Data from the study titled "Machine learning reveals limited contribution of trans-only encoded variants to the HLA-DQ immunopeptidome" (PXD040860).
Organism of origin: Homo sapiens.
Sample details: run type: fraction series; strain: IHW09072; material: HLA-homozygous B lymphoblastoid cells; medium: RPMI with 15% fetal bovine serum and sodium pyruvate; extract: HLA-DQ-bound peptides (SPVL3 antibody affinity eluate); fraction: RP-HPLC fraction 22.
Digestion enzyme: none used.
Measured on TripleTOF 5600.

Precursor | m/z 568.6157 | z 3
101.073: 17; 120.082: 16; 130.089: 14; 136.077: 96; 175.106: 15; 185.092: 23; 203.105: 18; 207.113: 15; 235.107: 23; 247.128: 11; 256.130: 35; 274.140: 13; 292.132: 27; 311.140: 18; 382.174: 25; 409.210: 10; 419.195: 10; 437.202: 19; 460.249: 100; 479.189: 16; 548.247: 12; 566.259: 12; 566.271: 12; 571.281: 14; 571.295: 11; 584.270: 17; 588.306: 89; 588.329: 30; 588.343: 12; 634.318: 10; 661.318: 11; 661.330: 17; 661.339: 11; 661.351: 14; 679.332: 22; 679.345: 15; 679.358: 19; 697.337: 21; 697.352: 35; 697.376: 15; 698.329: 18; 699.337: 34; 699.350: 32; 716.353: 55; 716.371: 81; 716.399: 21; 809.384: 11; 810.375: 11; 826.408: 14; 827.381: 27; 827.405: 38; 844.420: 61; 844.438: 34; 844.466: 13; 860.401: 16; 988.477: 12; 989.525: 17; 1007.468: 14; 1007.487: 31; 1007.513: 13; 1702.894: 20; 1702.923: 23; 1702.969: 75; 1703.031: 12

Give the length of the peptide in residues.
Its length is 14 residues.

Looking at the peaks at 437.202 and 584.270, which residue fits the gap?
The gap comes to 147.068. The residue that fits is phenylalanine (F), residue mass 147.068.

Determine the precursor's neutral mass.
1702.825 Da; that is (m/z − 1.00728) times 3.

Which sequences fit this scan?
TTAYFLYQQQGRLD
How sure: 0.99

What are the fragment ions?
460.249: y4; 136.077: immonium Y; 588.306: y5; 716.371: y6; 844.420: y7; 827.405: y7-NH3; 256.130: b3-H2O; 697.352: b6; 699.337: y6-NH3; 1007.487: y8; 382.174: int(AYF); 185.092: b2-H2O; 235.107: int(AY); 437.202: b4; 203.105: b2; 311.140: int(YF); 584.270: b5; 120.082: immonium F; 207.113: int(AY-CO); 679.345: b6-H2O; 175.106: a2; 826.408: y7-H2O; 571.281: y5-NH3; 274.140: b3; 548.247: int(YQQQ); 988.477: b8; 566.259: b5-H2O; 247.128: y2; 419.195: b4-H2O; 409.210: a4; 634.318: y10²⁺

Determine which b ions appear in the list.
b2, b3, b4, b5, b6 and b8.

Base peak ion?
The peak at m/z 460.249 belongs to y4, i.e. the last 4 residues (GRLD), charge 1+.

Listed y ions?
y2, y4, y5, y6, y7, y8 and y10.